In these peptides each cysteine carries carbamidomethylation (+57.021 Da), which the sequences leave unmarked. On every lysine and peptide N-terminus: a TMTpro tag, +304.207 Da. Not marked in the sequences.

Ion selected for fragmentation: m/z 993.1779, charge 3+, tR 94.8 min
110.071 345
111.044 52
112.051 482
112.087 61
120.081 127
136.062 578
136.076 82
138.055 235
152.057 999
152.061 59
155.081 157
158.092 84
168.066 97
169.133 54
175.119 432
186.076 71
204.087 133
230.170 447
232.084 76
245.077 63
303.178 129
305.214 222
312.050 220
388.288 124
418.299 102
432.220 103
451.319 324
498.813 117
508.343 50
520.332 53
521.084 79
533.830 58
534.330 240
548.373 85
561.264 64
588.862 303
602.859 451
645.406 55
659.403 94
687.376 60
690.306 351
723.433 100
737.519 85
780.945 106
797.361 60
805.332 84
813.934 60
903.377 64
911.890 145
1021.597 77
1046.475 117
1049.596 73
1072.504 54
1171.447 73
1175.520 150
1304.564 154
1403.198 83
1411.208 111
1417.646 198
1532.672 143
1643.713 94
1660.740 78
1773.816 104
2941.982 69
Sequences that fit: {"KMQAHIQDLEEQLDEEEGAR": 0.99}
PTMs: only the fixed ones | Calculated mass: 2976.5108 Da | Cleavages seen: 16 of 19 | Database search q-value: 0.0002 | From protein: Myosin-10 (MYH10, P35580) | Taxon: Homo sapiens | Observed mass: 2976.512 Da
Fragment assignments: imm. H = 110.071; imm. R-NH3 = 112.087; y1-NH3 = 158.092; y1 = 175.119; y3 = 303.178; cleaved tag = 305.214; y4 = 432.220; b3^2 = 498.813; b4^2 = 534.330; y5 = 561.264; b5^2 = 602.859; b6^2 = 659.403; y6 = 690.306; b7^2 = 723.433; b1 = 737.519; b8^2 = 780.945; y7 = 805.332; y9 = 1046.475; y10 = 1175.520; y11 = 1304.564; y12 = 1417.646; y13 = 1532.672; y14-NH3 = 1643.713; y14 = 1660.740; y15 = 1773.816

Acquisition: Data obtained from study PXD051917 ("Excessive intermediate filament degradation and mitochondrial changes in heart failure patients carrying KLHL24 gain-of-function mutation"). Sample: Homo sapiens. Protease for the digest: trypsin. Measured on Orbitrap Exploris 480 (HCD).